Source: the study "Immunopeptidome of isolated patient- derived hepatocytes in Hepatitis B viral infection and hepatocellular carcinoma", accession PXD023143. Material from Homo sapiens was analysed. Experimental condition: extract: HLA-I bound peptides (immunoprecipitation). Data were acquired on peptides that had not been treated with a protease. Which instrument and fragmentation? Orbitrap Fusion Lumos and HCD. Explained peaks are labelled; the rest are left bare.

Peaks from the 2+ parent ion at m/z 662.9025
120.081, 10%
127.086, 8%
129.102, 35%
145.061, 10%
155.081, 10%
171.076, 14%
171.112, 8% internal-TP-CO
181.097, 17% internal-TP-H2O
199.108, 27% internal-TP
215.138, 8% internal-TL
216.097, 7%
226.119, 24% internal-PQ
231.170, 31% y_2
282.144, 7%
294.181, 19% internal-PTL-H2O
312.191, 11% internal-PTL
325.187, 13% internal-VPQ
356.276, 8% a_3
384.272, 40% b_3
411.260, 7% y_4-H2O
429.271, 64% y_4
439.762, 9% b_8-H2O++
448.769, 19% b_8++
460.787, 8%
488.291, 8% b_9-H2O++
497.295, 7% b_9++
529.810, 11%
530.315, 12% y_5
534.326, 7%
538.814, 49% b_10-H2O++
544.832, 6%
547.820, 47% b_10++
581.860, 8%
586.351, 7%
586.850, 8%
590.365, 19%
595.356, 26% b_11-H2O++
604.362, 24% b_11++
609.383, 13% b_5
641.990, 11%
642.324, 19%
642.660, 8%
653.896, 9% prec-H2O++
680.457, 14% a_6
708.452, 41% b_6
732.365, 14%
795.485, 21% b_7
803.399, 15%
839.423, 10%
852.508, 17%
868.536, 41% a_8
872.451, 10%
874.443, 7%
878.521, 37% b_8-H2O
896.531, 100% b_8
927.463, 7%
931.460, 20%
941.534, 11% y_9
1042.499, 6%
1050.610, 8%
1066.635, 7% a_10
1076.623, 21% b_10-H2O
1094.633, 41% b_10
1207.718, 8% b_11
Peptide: RKVPQVSTPTLV
Assignment confidence: confident
Elemental formula: C59H105N17O17 | Theoretical neutral mass: 1323.7874 Da | Error: +2.3 ppm | Share of listed intensity explained: 72% | Source protein: Albumin (ALB, P02769) | Residues: 436-447 | Taxon: Bos taurus